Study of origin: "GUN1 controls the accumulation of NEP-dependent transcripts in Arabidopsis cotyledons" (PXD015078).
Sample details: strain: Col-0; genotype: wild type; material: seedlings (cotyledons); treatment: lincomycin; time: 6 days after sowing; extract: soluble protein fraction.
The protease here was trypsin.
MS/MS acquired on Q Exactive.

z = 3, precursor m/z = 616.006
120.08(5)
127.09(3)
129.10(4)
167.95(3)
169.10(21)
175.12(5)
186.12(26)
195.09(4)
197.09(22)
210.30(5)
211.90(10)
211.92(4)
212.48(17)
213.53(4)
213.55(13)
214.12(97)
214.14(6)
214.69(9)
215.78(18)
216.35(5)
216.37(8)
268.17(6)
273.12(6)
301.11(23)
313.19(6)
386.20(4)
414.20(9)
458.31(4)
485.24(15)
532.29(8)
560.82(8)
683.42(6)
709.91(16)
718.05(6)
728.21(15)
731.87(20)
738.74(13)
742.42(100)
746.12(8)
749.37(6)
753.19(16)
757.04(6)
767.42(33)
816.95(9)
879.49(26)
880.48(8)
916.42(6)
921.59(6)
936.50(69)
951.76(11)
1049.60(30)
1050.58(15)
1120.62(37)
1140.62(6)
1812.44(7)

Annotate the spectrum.
y1 +R 175.12 | y6 532.29 | y8 +PL 742.42 | y9 +H 879.49 | y10 +G 936.50 | y11 +I 1049.60 | y12 +A 1120.62 | y12(2+) 560.82 | y16(2+) 709.91 | y17(2+) +N(deam) 767.42 | y18(2+) +V 816.95 | b2 +VN 214.12 | b3 +V 313.19 | b5 +N(deam)G 485.24 | b2-17 197.09 | a2 186.12 | internal GH 195.09 | internal PLG 268.17 | internal N(deam)GGA 301.11

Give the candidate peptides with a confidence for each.
VNVN(deam)GGAIAIGHPLGATGAR
Confidence in the match: 0.98
Runners-up: n/a